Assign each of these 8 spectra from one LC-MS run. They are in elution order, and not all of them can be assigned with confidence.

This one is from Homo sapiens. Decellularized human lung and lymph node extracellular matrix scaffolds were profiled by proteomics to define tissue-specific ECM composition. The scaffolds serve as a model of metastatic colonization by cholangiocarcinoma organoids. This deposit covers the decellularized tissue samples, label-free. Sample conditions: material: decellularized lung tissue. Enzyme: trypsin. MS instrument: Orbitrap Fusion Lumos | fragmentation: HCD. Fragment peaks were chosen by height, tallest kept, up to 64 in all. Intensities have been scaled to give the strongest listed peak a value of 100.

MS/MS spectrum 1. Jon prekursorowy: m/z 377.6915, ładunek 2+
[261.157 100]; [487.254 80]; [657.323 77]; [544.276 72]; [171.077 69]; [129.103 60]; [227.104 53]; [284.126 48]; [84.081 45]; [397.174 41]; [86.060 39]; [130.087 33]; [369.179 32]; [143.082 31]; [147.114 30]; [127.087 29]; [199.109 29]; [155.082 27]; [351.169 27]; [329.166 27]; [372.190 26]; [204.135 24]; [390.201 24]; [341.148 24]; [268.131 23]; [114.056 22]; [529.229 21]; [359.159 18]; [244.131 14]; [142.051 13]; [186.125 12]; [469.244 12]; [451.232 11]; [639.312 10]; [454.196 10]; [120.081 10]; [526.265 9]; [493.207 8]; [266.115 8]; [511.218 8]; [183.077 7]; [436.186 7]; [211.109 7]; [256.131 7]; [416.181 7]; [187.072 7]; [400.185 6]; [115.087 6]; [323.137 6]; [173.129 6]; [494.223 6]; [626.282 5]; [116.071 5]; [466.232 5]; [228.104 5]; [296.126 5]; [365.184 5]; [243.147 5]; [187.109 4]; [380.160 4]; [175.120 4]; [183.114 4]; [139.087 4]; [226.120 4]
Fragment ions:
147.114	y1 +K
204.135	y2 +G
487.254	y5 +GP(ox)P(ox)
244.131	y5^2
155.082	b2 +GP
268.131	b3 +P(ox)
129.103	y1-H2O
130.087	y1-NH3
186.125	y2-H2O
187.109	y2-NH3
127.087	a2
369.179	prec-NH3^2
284.126	int. P(ox)GP(ox)
341.148	int. GP(ox)P(ox)G
397.174	int. P(ox)GP(ox)P(ox)
454.196	int. P(ox)GP(ox)P(ox)G
84.081	imm(K-NH3)
Peptide: GPP(ox)GP(ox)P(ox)GK
Estimated confidence: 0.65

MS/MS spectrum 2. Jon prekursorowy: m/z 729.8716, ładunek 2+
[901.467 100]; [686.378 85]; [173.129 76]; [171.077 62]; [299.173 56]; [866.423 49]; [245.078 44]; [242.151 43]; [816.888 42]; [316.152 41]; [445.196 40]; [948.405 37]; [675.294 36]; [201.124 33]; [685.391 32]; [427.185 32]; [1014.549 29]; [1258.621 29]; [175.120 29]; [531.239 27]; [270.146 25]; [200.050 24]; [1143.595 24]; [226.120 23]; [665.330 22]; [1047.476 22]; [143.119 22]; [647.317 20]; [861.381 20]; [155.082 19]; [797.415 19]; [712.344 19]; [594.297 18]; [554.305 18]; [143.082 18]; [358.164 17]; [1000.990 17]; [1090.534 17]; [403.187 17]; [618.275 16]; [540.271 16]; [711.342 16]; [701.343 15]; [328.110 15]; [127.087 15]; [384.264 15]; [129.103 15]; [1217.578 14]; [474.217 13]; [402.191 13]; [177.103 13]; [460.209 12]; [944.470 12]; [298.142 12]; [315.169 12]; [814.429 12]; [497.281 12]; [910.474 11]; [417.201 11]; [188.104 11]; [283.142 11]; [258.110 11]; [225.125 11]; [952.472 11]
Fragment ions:
686.378	y6
814.429	y7 +Q
901.467	y8 +S
1014.549	y9 +I
1143.595	y10 +E
1258.621	y11 +D
201.124	b2 +SL
316.152	b3 +D
445.196	b4 +E
129.103	y1-H2O
797.415	y7-NH3
298.142	b3-H2O
427.185	b4-H2O
540.271	b5-H2O
173.129	a2
417.201	a4
358.164	int. LDE
Peptide: SLDEISQPAQ(deam)ELK
Estimated confidence: 0.85
Mass error: +2.5 ppm | Bonds covered: 6 of 12 | Source protein: Collagen alpha-3(VI) chain (COL6A3, P12111) | Organism: Homo sapiens | Residues whose order the peaks leave open: S1-L2, P8-K13

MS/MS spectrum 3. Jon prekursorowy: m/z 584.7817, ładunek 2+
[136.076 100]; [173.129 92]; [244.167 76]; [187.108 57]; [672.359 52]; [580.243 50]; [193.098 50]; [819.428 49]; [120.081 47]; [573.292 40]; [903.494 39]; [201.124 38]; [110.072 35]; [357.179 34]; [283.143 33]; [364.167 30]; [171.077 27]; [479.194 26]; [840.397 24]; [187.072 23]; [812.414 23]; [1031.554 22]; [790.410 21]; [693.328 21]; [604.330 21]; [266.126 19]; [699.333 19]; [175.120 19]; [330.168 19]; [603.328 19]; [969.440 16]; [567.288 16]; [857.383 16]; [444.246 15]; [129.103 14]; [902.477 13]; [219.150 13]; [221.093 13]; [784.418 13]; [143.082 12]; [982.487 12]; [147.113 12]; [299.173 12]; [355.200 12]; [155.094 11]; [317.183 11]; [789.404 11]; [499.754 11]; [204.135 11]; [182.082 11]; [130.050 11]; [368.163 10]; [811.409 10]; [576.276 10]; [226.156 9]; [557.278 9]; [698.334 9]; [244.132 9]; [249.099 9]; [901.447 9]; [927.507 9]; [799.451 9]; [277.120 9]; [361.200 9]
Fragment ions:
147.113	y1 +K
244.167	y2 +P
444.246	y4 +AQ(deam)
573.292	y5 +E
672.359	y6 +V
819.428	y7 +F
982.487	y8 +Y
187.072	b2 +Q(deam)G
129.103	y1-H2O
226.156	y2-H2O
355.200	y3-H2O
479.194	b4-H2O
368.163	int. GYF
120.081	imm(F)
136.076	imm(Y)
Peptide: Q(deam)GYFVEAQ(deam)PK
Estimated confidence: 0.99
Mass error: +3.5 ppm | Bonds covered: 7 of 9 | Source protein: Serum amyloid P-component (APCS, P02743) | Organism: Homo sapiens | Residues whose order the peaks leave open: Q1-G2, A7-Q8

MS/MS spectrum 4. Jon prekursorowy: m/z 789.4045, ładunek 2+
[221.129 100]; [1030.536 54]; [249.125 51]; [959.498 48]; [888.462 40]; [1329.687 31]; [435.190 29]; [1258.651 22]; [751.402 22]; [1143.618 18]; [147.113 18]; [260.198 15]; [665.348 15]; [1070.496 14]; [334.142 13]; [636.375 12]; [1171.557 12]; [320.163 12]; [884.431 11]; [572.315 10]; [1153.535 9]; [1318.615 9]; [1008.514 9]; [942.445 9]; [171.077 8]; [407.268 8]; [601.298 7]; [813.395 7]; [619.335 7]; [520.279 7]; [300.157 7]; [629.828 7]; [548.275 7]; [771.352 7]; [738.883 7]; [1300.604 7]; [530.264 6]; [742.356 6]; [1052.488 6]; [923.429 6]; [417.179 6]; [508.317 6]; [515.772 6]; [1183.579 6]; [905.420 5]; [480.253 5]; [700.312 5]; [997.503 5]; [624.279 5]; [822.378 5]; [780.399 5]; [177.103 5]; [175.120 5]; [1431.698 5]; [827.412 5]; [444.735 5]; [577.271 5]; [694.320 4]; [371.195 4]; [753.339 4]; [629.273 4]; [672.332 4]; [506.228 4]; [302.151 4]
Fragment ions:
147.113	y1 +K
260.198	y2 +L
407.268	y3 +F
508.317	y4 +T
636.375	y5 +Q
751.402	y6 +N(deam)
888.462	y7 +H
444.735	y7^2
959.498	y8 +A
480.253	y8^2
1030.536	y9 +A
515.772	y9^2
1143.618	y10 +L
572.315	y10^2
1258.651	y11 +D
629.828	y11^2
1329.687	y12 +A
665.348	y12^2
738.883	y13^2 +F
249.125	b2 +TF
320.163	b3 +A
435.190	b4 +D
548.275	b5 +L
827.412	b8 +AAH
942.445	b9 +N(deam)
1070.496	b10 +Q
1318.615	b12 +TF
1431.698	b13 +L
302.151	b3-H2O
417.179	b4-H2O
530.264	b5-H2O
601.298	b6-H2O
672.332	b7-H2O
1052.488	b10-H2O
1153.535	b11-H2O
577.271	b11-H2O^2
1300.604	b12-H2O
221.129	a2
520.279	a5
780.399	prec-H2O^2
300.157	int. ADL
334.142	int. FAD
371.195	int. ADLA
Peptide: TFADLAAHN(deam)QTFLK
Estimated confidence: 0.98
Mass error: +3.7 ppm | Bonds covered: 13 of 13 | Source protein: Collagen alpha-6(VI) chain (COL6A6, A6NMZ7) | Organism: Homo sapiens | Residues whose order the peaks leave open: none

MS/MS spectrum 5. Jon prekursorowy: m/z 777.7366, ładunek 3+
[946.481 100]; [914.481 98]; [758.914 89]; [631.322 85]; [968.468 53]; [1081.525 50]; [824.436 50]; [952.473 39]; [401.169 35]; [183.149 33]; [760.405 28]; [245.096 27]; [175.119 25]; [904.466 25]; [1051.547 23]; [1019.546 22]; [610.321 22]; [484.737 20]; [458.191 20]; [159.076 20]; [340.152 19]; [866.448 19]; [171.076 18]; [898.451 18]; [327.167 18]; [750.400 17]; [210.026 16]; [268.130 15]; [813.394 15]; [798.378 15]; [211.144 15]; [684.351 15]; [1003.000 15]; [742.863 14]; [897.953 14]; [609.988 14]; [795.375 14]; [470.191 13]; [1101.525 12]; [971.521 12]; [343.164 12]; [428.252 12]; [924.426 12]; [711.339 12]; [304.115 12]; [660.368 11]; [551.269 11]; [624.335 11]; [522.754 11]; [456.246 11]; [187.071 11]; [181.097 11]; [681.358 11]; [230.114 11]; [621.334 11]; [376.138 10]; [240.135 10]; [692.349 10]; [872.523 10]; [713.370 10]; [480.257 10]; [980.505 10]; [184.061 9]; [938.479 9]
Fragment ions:
175.119	y1 +R
621.334	y5
610.321	y10^2
758.914	y13^2 +PLS
824.436	y14^2 +M
897.953	y15^2 +M(ox)
946.481	y16^2 +P
1003.000	y17^2 +L
1051.547	y18^2 +P
159.076	b2 +SA
230.114	b3 +A
327.167	b4 +P
684.351	b7 +LPM(ox)
904.466	b17^2
760.405	y6-NH3
872.523	y7-H2O
750.400	y13-NH3^2
914.481	y16-CH4SO^2
1019.546	y18-CH4SO^2
240.135	int. AAP
376.138	int. PM(ox)M
898.451	y15^2 isotope
Peptide: SAAPLPM(ox)MPLSEEAIRPYVSR
Estimated confidence: 0.85
Mass error: +5.0 ppm | Bonds covered: 11 of 20 | Source protein: Collagen alpha-4(IV) chain (COL4A4, P53420) | Organism: Homo sapiens | Residues whose order the peaks leave open: S1-A2, P9-S11, E12-R16, Y18-S20

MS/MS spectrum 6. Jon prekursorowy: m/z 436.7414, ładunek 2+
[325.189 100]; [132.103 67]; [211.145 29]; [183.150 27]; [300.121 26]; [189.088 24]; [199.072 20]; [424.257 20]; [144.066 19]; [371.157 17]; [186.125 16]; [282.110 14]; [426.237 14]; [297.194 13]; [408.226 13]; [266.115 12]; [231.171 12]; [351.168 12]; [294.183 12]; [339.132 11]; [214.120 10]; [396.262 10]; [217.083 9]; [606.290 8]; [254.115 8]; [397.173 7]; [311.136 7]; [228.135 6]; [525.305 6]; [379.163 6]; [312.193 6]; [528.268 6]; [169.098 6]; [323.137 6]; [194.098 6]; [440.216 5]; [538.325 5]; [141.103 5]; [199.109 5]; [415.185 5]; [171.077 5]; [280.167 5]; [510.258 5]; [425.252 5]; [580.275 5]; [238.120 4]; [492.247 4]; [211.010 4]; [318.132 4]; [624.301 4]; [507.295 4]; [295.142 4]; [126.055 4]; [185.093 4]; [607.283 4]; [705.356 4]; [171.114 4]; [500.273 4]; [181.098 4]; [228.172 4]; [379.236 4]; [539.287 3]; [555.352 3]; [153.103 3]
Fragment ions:
132.103	y1 +L
231.171	y2 +V
555.352	y5 +PLN
217.083	b2 +DT
318.132	b3 +T
415.185	b4 +P
528.268	b5 +L
538.325	y5-NH3
199.072	b2-H2O
300.121	b3-H2O
397.173	b4-H2O
510.258	b5-H2O
624.301	b6-H2O
189.088	a2
500.273	a5
294.183	int. TPL-H2O
312.193	int. TPL
325.189	int. PLN
424.257	int. PLNV
426.237	int. TPLN
Peptide: DTTPLNVL
Estimated confidence: 0.99
Mass error: +3.6 ppm | Bonds covered: 6 of 7 | Source protein: Collagen alpha-1(VI) chain (COL6A1, P12109) | Organism: Homo sapiens | Residues whose order the peaks leave open: D1-T2

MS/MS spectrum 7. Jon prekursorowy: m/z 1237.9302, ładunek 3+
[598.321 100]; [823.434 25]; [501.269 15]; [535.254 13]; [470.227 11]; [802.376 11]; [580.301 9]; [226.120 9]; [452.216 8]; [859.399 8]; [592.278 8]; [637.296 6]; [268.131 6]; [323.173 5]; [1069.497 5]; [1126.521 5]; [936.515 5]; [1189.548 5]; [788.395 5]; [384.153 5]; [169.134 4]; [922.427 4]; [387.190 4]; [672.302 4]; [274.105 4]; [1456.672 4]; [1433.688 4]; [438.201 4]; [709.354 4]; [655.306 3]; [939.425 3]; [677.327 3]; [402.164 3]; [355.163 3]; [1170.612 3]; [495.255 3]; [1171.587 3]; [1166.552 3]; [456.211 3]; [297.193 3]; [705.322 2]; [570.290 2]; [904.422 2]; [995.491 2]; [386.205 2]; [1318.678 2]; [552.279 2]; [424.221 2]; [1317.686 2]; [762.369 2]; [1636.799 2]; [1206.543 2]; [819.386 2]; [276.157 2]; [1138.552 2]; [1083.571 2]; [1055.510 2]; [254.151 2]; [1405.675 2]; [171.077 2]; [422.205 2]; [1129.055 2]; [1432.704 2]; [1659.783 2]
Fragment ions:
276.157	y2 +EK
501.269	y4 +PQ
598.321	y5 +P
823.434	y7 +PQ
936.515	y8 +L
1083.571	y9 +F
1170.612	y10 +S
1317.686	y11 +F
1432.704	y12 +D
1636.799	y14 +GF
274.105	b3 +TGD
402.164	b5 +AG
655.306	b8 +PVG
922.427	b11 +PP(ox)G
1189.548	b14 +PP(ox)G
1456.672	b17 +PP(ox)G
386.205	y3-H2O
387.190	y3-NH3
709.354	y6-NH3
384.153	b5-H2O
637.296	b8-H2O
904.422	b11-H2O
171.077	int. P(ox)G
226.120	int. PQ
254.151	int. GPV
268.131	int. GPP(ox)
323.173	int. PQP
355.163	int. PQE
438.201	int. P(ox)GPP(ox)G
452.216	int. PPQE
535.254	int. PP(ox)GPP(ox)G
677.327	int. PQPPQE
Peptide: TGDAGPVGPP(ox)GPP(ox)GPP(ox)GP(ox)PGPPSAGFDFSFLPQPPQEK
Estimated confidence: 0.15
Alternatives: TGDAGPVGPP(ox)GPP(ox)GP(ox)PGPP(ox)GPPSAGFDFSFLPQPPQEK (0.15)
The site of the modification is ambiguous.

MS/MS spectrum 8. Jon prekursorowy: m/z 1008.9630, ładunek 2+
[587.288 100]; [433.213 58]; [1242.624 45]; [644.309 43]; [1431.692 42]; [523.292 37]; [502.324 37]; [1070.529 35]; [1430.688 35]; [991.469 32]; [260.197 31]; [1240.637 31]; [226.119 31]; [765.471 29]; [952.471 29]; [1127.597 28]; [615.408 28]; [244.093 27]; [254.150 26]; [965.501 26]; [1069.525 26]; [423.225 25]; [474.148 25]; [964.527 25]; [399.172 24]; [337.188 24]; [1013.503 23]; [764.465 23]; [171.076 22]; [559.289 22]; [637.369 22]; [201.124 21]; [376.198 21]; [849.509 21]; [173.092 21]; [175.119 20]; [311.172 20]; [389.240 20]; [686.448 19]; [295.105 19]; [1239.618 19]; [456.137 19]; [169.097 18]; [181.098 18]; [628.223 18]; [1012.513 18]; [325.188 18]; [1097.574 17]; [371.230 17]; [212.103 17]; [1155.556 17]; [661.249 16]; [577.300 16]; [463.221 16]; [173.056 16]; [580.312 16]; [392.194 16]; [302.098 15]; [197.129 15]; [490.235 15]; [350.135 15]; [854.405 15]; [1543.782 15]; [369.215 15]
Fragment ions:
260.197	y2 +LK
389.240	y3 +E
502.324	y4 +L
615.408	y5 +L
686.448	y6 +A
849.509	y7 +Y
964.527	y8 +D
1127.597	y9 +Y
1242.624	y10 +D
1430.688	y12 +GM
1543.782	y13 +I
173.056	b2 +GN(deam)
244.093	b3 +A
474.148	b5 +N(deam)D
371.230	y3-H2O
456.137	b5-H2O
302.098	int. N(deam)AN(deam)
350.135	int. DYA
463.221	int. DYAL
1431.692	y12 isotope
Peptide: GN(deam)AN(deam)DIGMDYDYALLELK
Estimated confidence: 0.98
Mass error: +4.0 ppm | Bonds covered: 13 of 17 | Source protein: Serine protease 23 (PRSS23, O95084) | Organism: Homo sapiens | Residues whose order the peaks leave open: G1-N2, N4-D5, G7-M8, L17-K18